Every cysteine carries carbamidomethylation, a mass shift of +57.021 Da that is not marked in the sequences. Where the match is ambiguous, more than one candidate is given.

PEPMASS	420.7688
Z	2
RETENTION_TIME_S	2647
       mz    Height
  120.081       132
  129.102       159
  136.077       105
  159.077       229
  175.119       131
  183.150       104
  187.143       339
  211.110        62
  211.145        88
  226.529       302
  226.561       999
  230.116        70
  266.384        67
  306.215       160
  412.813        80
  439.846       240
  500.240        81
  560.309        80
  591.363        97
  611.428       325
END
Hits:
  TGAPILLR, tentative, 40%
  TGAPLLLR, tentative, 40%
Mass alone cannot separate the I and L versions.
Measured neutral mass: 839.523 Da
Marked peaks for the leading candidate: 611.428 y5; 159.077 b2; 306.215 y5^2+; 175.119 y1; 230.116 b3

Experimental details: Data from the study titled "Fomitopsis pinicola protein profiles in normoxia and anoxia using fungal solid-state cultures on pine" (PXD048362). The biological source of the sample is Fomitopsis pinicola. Protease for the digest: trypsin. Acquisition was done on Orbitrap Exploris 480.